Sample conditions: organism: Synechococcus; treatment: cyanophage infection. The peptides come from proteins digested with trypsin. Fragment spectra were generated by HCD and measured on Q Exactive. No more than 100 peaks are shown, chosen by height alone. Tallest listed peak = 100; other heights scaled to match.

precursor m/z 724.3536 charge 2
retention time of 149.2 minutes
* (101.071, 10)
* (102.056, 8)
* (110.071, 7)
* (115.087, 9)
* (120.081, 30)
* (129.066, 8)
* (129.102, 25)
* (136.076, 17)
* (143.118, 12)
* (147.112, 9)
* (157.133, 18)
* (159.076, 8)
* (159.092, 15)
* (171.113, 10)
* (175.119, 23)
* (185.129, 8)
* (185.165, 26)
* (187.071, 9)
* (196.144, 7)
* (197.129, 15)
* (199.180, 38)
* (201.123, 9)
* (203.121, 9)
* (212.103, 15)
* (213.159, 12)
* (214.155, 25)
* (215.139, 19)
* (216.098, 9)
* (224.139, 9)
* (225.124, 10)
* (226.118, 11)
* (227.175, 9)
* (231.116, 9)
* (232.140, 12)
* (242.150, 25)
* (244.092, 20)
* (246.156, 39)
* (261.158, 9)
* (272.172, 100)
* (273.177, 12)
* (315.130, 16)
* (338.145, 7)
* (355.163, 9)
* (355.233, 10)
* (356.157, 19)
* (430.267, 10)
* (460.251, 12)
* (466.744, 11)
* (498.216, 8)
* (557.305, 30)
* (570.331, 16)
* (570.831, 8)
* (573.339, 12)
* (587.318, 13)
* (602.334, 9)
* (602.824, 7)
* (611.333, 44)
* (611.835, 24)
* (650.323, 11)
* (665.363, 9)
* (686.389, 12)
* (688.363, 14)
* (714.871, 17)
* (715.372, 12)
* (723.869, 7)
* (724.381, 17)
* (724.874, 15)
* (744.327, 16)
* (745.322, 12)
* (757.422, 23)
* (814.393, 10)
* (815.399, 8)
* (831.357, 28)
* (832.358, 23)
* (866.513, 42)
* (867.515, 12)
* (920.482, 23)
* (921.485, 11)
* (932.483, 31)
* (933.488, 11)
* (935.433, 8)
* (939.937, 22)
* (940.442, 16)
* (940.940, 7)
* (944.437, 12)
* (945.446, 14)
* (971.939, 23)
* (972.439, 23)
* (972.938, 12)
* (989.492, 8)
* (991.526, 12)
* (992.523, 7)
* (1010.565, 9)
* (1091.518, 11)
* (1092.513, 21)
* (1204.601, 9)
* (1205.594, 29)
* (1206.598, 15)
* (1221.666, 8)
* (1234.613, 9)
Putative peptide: ELGDTPFN(deam)ITSPR [98%]
Modified residues: deamidation on N8; Elemental formula: C63H98N16O23; Precursor mass error: -4.4 ppm; Explained intensity: 19%; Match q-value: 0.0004; Precursor neutral mass: 1446.693 Da; Order not fixed by the main ion series: E1-T5, P6-F7, T10-S11
Fragment assignments:
102.056: a1
120.081: imm. F
175.119: y1
215.139: a2
225.124: b2-H2O
272.172: y2
273.177: y2 iso1
460.251: y4
466.744: y8(2+)
498.216: b5-H2O
573.339: y5
688.363: y6
932.483: y8
933.488: y8 iso1